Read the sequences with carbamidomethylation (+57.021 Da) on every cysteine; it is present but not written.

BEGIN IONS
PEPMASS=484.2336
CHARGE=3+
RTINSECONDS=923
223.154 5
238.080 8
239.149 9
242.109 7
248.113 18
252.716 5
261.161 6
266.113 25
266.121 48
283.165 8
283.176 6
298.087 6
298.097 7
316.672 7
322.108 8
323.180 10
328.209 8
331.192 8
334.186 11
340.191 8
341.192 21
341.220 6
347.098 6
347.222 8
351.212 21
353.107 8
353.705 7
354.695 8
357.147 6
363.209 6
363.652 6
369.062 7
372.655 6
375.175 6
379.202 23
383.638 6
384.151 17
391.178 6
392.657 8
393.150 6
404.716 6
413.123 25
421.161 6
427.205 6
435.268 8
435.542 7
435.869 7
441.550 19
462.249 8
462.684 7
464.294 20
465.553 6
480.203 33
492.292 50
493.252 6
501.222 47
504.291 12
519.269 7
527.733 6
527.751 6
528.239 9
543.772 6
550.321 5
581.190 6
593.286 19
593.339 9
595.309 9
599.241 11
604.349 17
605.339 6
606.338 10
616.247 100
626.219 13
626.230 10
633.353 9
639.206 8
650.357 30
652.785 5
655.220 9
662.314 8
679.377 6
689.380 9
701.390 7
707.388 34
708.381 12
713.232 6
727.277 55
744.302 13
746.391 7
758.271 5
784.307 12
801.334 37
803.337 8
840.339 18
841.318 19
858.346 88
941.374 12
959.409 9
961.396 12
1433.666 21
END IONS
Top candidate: GAHLLTGGQDCHGK
Reliability: 99%
Modified residues: only the fixed ones; Mass error: +0.5 ppm; Matched intensity: 61%; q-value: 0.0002; Source protein: Triosephosphate isomerase (tpiA, Q9A733); Position in protein: 62-75; Specificity: one end was not made by the enzyme
Peak identities: 616.247: y5; 858.346: y8; 727.277: y6-NH3; 492.292: b5; 266.121: b3; 501.222: y4; 801.334: y7; 707.388: b8; 480.203: y9++; 650.357: b7; 413.123: internal DCH; 379.202: b4; 341.192: y3; 351.212: a4; 464.294: a5; 841.318: y8-NH3; 593.286: y11++; 840.339: y8-H2O; 248.113: b3-H2O; 744.302: y6; 784.307: y7-NH3; 941.374: y9-H2O; 323.180: y3-H2O; 593.339: b6; 959.409: y9; 528.239: y10-NH3++; 689.380: b8-H2O; 392.657: y7-NH3++; 435.268: internal AHLL; 298.097: internal CH; 363.652: y6-H2O++; 527.733: y10-H2O++; 421.161: y8-NH3++; 372.655: y6++; 652.785: b13++

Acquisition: The sample was prepared from Caulobacter vibrioides NA1000. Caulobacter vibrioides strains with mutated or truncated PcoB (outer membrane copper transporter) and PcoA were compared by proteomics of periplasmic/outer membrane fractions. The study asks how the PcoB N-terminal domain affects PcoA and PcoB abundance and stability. Sample conditions: strain: NA1000; medium: PYE. The peptides come from proteins digested with trypsin. Run on timsTOF Pro.